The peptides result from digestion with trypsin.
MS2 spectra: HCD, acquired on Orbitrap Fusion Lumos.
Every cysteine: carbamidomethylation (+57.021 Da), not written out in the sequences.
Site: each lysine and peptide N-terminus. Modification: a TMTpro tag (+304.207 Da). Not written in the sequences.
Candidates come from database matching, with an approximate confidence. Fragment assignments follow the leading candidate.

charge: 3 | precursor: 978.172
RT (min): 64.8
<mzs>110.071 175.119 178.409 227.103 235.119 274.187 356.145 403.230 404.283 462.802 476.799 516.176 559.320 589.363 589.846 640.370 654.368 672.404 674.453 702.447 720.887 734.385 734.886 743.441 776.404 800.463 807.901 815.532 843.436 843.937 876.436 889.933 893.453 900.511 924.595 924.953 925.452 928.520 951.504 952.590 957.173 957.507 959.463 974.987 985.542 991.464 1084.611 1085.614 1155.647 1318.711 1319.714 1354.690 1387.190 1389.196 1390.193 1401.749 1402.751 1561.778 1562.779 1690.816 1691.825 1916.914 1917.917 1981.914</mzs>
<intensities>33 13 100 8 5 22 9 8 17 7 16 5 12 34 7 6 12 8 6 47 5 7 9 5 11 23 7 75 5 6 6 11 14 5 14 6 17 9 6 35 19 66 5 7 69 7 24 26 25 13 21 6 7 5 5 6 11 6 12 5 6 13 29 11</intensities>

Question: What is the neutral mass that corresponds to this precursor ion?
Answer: It is 2931.494 Da, since (m/z − 1.00728) × 3 gives that value.

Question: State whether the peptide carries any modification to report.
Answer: Yes, report oxidation on M11.

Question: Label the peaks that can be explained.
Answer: y1 (175.119), y2 (274.187), y3 (403.230), y5 (559.320), y6 (672.404), y7 (743.441), y8 (800.463), y9 (928.520), y10 (985.542), y11 (1084.611), y12 (1155.647), y13 (1318.711), b1 (404.283), b3 (589.363), b4 (702.447), b5 (815.532), b6 (952.590), b6²⁺ (476.799), b8²⁺ (589.846), b9²⁺ (654.368), b10²⁺ (734.385), b11²⁺ (807.901), b13²⁺ (924.953), y14-CH4SO (1401.749), y15-CH4SO (1561.778), y16-CH4SO (1690.816), y18-CH4SO (1916.914), a4 (674.453), a6 (924.595), PE internal (227.103), HP internal (235.119), PEE internal (356.145), PEEC internal (516.176), imm. H (110.071), b10²⁺ 13C (734.886), y11 13C (1085.614), y13 13C (1319.714), y16-CH4SO 13C (1691.825), y18-CH4SO 13C (1917.917)

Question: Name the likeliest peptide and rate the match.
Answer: VGQILHPEECM[Oxidation]YAVGQGALGVEVR
Estimated probability: 99%

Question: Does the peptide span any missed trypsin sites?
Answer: No site was missed.

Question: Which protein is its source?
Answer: Porphobilinogen deaminase (HMBS, P08397), residues 202 to 225.

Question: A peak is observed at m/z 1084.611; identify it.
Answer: It is y11 at m/z 1084.611: the last 11 residues (VGQGALGVEVR), charge 1+.

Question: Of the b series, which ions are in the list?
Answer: b1, b3, b4, b5, b6, b8, b9, b10, b11 and b13.